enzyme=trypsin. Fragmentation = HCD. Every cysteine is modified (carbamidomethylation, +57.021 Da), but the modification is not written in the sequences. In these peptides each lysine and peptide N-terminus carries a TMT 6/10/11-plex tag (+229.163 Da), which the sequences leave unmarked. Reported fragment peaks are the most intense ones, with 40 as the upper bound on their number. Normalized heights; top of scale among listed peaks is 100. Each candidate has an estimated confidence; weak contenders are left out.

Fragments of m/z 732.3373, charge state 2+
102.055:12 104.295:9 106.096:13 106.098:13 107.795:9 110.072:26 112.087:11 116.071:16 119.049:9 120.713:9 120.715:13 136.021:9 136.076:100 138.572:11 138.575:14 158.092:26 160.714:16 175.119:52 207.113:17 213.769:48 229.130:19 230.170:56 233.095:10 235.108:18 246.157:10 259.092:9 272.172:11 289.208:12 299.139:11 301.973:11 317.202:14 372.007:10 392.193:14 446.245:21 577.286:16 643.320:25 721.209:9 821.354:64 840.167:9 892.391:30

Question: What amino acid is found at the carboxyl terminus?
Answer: R, that is, arginine.

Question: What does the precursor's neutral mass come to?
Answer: With 1.00728 as the proton mass, (m/z − 1.00728) × 2 = 1462.660 Da.

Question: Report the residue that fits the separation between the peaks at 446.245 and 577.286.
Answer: The distance between the peaks is 131.041, which fits the residue mass of methionine (M), 131.040.

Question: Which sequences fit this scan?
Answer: SEMEDAYYAR
Confidence: high, 99%

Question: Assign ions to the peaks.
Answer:
102.06,imm. E
112.09,imm. R-NH3
136.08,imm. Y
158.09,y1-NH3
175.12,y1
207.11,internal AY-CO
229.13,y2-NH3
230.17,whole tag
235.11,internal AY
246.16,y2
289.21,a1
317.20,b1
392.19,y3-NH3
446.25,b2
577.29,b3
643.32,y5
821.35,b5
892.39,b6

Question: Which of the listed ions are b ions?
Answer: b1, b2, b3, b5 and b6.

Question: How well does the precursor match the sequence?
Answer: Compared with the calculated m/z (732.3373), the error amounts to -0.1 ppm.

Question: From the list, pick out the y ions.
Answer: y1, y2 and y5.